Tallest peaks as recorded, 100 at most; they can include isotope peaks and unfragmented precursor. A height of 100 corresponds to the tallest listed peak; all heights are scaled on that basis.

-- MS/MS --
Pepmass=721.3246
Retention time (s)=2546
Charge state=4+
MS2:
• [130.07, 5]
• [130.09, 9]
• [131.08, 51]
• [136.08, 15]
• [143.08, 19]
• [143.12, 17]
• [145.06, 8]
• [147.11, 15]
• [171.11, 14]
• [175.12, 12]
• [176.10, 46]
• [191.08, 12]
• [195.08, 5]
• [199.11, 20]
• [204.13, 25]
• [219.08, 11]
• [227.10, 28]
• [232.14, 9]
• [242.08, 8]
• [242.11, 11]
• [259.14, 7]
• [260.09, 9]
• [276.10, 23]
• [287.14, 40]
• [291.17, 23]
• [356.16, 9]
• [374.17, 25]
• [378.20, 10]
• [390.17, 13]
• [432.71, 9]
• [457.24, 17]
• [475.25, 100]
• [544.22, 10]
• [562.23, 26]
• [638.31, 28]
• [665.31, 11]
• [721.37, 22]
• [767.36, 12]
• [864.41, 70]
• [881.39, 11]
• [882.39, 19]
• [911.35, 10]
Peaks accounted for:
147.11 y1
204.13 y2
291.17 y3
378.20 y4
475.25 y5
638.31 y6
767.36 y7
864.41 y8
432.71 y8 2+
287.14 b2
374.17 b3
562.23 b5
130.09 y1-NH3
457.24 y5-H2O
356.16 b3-H2O
544.22 b5-H2O
131.08 a1
259.14 a2
143.12 internal-GL-CO
145.06 internal-GS
171.11 internal-GL
191.08 internal-SM-CO
199.11 internal-PE-CO
219.08 internal-SM
227.10 internal-PE
242.08 internal-GSD-H2O
260.09 internal-GSD
276.10 internal-SMG
390.17 internal-PEY
136.08 immonium Y
Leading candidate: [Carbamidomethyl]-TQSMGLGSDGFTDSHHFGVPEYPSSGK (possible)

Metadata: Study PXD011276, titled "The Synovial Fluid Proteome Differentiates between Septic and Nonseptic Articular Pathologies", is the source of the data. The biological source of the sample is Equus caballus. Sample conditions: material: synovial fluid; health: osteochondrosis; extract: ProteoMiner low-abundance protein enrichment, on-bead tryptic digest. Protease for the digest: trypsin. The mass spectrometer was Q Exactive.